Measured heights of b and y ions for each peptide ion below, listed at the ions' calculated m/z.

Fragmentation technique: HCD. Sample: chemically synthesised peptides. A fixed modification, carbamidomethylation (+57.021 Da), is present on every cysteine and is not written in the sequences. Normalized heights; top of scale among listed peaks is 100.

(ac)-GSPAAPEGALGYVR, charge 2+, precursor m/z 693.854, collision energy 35
175.12 [15] y1
187.07 [2] b2
274.19 [2] y2
284.12 [27] b3
355.16 [41] b4
426.20 [3] b5
437.25 [2] y3
481.26 [11] y9 2+
494.27 [5] y4
607.36 [4] y5
678.39 [2] y6
735.41 [19] y7
864.46 [6] y8
961.51 [100] y9
1032.55 [10] y10
1103.58 [8] y11

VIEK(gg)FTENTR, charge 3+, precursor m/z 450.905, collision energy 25
175.12 [11] y1
213.16 [55] b2
276.17 [9] y2
310.65 [12] y5 2+
384.19 [8] y6 2+
390.21 [55] y3
505.26 [37] y7 2+
519.25 [83] y4
569.78 [85] y8 2+
620.30 [99] y5
626.32 [70] y9 2+
767.37 [100] y6
1009.51 [11] y7

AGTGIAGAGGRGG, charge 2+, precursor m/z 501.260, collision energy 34
129.07 [3] b2
230.11 [4] b3
287.14 [13] b4
346.18 [2] y4
400.22 [5] b5
403.20 [15] y5
471.26 [2] b6
474.24 [11] y6
531.26 [65] y7
602.30 [100] y8
715.38 [10] y9
772.41 [13] y10

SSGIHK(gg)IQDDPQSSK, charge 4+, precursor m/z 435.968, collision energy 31
147.11 [29] y1
161.09 [2] y3 2+
175.07 [22] b2
232.09 [3] b3
234.14 [21] y2
273.65 [64] y5 2+
321.18 [71] y3
449.24 [20] y4
482.24 [9] b5
483.26 [10] b8 2+
540.78 [10] b9 2+
546.29 [100] y5
598.29 [20] b10 2+
646.82 [4] b11 2+
661.32 [8] y6
724.37 [9] b6
776.34 [10] y7
837.46 [11] b7
904.40 [5] y8
965.52 [5] b8
1195.57 [5] b10